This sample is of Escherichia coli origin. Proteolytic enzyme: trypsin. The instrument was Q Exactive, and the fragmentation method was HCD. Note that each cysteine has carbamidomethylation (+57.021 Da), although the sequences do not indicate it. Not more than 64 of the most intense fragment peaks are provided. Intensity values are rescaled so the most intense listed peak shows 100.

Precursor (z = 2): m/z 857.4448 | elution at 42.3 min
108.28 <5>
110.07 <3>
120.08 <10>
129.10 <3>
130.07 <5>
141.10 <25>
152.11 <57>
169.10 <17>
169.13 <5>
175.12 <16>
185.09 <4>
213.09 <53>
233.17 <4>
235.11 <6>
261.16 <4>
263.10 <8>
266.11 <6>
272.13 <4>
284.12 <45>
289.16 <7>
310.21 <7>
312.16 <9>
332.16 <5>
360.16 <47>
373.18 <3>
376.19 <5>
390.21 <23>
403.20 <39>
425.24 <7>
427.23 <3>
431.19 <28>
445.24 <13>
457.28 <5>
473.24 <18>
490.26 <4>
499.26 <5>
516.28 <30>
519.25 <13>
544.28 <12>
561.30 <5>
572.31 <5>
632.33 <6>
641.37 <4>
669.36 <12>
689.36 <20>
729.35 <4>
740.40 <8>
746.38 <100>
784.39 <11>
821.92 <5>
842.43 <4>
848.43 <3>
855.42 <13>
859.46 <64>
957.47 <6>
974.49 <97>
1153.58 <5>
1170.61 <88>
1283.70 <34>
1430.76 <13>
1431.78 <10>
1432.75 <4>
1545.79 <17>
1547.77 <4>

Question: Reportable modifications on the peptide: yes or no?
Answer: Yep: crotonylation on K6.

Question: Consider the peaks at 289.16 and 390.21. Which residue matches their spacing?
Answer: The separation is 101.05, consistent with threonine (T) at residue mass 101.05.

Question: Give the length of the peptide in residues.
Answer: It has 15 residues.

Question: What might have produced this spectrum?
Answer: APDFLK(cr)DIGGLETNR
Assignment confidence: 99%
Not ruled out: none

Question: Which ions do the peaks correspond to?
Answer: 746.38 y7+, 974.49 y9+, 1170.61 y10+, 859.46 y8+, 213.09 PD internal, 360.16 PDF internal, 284.12 b3+, 403.20 a4+, 1283.70 y11+, 516.28 a5+, 431.19 b4+, 141.10 a2+, 390.21 y3+, 689.36 y6+, 473.24 PDFL internal, 169.10 b2+, 1545.79 y13+, 175.12 y1+, 855.42 b7+, 1430.76 y12+, 519.25 y4+, 544.28 b5+, 669.36 PDFLK(cr) internal, 784.39 PDFLK(cr)D internal, 120.08 Imm-F, 312.16 K(cr)D internal, 740.40 b6+, 263.10 DF internal, 425.24 LK(cr)D internal, 310.21 LK(cr) internal, 289.16 y2+, 957.47 y9-NH3+, 235.11 DF-CO internal, 266.11 b3-H2O+, 632.33 y5+, 572.31 DFLK(cr) internal, 821.92 y14++, 457.28 FLK(cr) internal, 1153.58 y10-NH3+, 376.19 DFL internal, 272.13 y2-NH3+, 729.35 y7-NH3+, 233.17 FL-CO internal, 261.16 FL internal, 185.09 PD-CO internal, 842.43 y8-NH3+, 373.18 y3-NH3+

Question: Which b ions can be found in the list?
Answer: b2, b3, b4, b5, b6 and b7.

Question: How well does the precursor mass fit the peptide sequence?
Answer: Taking 857.4440 as the calculated m/z, the error equals +1.0 ppm.